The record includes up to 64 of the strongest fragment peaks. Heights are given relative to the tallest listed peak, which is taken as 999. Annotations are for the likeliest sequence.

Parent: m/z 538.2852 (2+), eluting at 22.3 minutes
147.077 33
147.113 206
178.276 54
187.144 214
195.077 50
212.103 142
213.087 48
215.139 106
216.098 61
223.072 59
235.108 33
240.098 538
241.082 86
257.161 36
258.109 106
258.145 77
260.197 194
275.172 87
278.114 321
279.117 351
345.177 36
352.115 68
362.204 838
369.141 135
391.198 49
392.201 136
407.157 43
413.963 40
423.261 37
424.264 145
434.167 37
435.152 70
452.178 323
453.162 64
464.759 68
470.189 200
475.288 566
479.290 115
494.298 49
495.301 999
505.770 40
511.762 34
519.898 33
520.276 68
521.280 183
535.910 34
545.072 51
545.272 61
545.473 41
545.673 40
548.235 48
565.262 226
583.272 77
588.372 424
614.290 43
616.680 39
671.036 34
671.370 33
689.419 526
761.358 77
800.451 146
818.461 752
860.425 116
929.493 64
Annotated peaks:
- 147.113: y1+
- 187.144: TL-CO internal
- 215.139: TL internal
- 216.098: SQ internal
- 240.098: b2-H2O+
- 241.082: b2-NH3+
- 257.161: y2-H2O+
- 258.109: b2+
- 258.145: y2-NH3+
- 275.172: y2+
- 345.177: y3-NH3+
- 362.204: y3+
- 369.141: b3-H2O+
- 464.759: y8-H2O++
- 470.189: b4-H2O+
- 475.288: y4+
- 583.272: b5-H2O+
- 588.372: y5+
- 689.419: y6+
- 800.451: y7-H2O+
- 818.461: y7+
- 929.493: y8-NH3+
Sequence: EQETLISQK - 99%
Modifications: none
Calculated mass: 1074.5557 Da
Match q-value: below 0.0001
Source protein: AT-rich interactive domain-containing protein 5B (ARID5B, Q14865)
Taxon: Homo sapiens
Residues whose order the peaks leave open: E1-Q2

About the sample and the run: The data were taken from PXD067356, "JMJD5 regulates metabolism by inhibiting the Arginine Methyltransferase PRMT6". Species in the dataset: Homo sapiens and Mus musculus. PAC digest on HILIC beads (KingFisher) with trypsin; nanoLC on 25 cm Aurora C18 column, 70 min gradient; Orbitrap Fusion Lumos, DIA mode (45 windows). Conditions of this sample: genotype: JMJD5 wild type. Digestion enzyme: trypsin. For these measurements the instrument was Orbitrap Fusion Lumos and fragmentation was done by HCD.